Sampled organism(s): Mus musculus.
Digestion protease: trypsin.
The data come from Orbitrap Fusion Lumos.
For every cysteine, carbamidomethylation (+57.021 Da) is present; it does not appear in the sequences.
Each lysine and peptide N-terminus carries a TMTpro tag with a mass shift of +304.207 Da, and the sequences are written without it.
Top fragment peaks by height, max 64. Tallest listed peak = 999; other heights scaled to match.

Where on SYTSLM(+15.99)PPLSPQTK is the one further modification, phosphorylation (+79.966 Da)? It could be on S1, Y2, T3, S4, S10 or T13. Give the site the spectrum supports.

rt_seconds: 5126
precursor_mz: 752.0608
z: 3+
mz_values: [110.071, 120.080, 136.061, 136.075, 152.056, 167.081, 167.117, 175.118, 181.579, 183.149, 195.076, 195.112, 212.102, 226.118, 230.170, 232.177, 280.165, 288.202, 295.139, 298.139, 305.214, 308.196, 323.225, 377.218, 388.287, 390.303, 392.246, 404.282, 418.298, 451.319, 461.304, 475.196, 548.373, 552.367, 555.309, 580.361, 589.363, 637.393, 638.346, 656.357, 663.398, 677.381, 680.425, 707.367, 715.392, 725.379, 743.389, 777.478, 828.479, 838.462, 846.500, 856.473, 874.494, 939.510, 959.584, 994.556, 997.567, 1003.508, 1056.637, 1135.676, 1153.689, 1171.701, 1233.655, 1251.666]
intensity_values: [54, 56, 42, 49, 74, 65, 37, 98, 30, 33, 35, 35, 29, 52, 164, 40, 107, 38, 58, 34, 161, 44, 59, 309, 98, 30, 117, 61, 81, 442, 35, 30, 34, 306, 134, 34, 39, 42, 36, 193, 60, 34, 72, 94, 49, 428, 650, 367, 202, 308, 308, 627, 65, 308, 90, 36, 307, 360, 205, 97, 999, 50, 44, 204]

Compatible with y(2) at 552.367, y(3) at 680.425 and y(4) at 777.478: S10. Not compatible: T13. Ion(s) b(4) at 743.389, b(5) at 856.473 and b(6) at 1003.508: match for S10, no match for S4. Ion evidence (b(4) at 743.389, b(5) at 856.473 and b(6) at 1003.508) fits S10, not T3. The site is S10, that is, SYTSLM(+15.99)PPLS(+79.97)PQTK.

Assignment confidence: 99%
Peak assignments: 136.075 is immonium Y, 167.117 is PP-CO internal, 195.112 is PP internal, 226.118 is PQ internal, 305.214 is tag ion, 308.196 is PPL internal, 392.246 is b(1), 451.319 is y(1), 475.196 is PPLS(+79.97) internal, 552.367 is y(2), 555.309 is b(2), 638.346 is b(3)-H2O, 656.357 is b(3), 663.398 is y(3)-NH3, 680.425 is y(3), 715.392 is a(4), 725.379 is b(4)-H2O, 743.389 is b(4), 777.478 is y(4), 828.479 is a(5), 838.462 is b(5)-H2O, 846.500 is y(5)-H3PO4, 856.473 is b(5), 939.510 is b(6)-CH4SO, 959.584 is y(6)-H3PO4, 1003.508 is b(6), 1056.637 is y(7)-H3PO4, 1153.689 is y(8)-H3PO4, 1233.655 is y(8)-H2O, 1251.666 is y(8)